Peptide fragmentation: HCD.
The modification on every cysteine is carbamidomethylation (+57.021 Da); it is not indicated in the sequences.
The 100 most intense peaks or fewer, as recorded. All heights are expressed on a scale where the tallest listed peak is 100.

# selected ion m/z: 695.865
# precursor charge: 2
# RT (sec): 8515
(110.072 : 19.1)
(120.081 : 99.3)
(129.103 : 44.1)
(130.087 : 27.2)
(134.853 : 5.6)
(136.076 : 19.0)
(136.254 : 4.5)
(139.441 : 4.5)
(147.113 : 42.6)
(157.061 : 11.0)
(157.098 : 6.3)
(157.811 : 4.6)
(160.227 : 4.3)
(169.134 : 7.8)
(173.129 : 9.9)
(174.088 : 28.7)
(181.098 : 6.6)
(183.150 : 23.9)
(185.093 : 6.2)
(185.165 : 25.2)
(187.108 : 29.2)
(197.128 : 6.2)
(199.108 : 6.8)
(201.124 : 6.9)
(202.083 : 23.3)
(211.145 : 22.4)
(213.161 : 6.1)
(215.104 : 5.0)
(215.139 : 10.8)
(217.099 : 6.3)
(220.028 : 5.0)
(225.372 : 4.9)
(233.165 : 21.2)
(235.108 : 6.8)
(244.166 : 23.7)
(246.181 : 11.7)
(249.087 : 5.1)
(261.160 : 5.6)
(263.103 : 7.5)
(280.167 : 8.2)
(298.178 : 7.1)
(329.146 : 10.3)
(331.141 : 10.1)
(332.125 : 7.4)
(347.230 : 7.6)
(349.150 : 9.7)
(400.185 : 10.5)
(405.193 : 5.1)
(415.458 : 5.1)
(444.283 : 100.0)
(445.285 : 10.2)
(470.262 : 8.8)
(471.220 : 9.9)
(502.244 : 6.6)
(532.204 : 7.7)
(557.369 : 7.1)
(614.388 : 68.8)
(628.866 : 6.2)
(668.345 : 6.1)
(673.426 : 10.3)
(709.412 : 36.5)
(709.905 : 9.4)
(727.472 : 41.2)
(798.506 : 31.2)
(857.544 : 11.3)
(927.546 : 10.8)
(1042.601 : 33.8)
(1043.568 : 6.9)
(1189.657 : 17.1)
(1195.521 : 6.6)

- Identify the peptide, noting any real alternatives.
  {"NSFDEALGLPTVK": "99%"}

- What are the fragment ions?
  444.283 [y4], 120.081 [imm(F)], 614.388 [y6], 129.103 [y1-H2O], 147.113 [y1], 727.472 [y7], 798.506 [y8], 174.088 [a2], 130.087 [y1-NH3], 183.150 [internal LP-CO], 202.083 [b2], 211.145 [internal LP], 1189.657 [y11], 246.181 [y2], 927.546 [y9], 445.285 [y4 M+1], 331.141 [b3-H2O], 173.129 [internal TV-CO], 349.150 [b3], 280.167 [internal PTV-H2O], 347.230 [y3], 263.103 [internal FD], 332.125 [b3-NH3], 298.178 [internal PTV], 557.369 [y5], 201.124 [internal TV], 235.108 [internal SF], 199.108 [internal PT], 181.098 [internal PT-H2O], 217.099 [internal SF-H2O]

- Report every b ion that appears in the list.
  b2 and b3.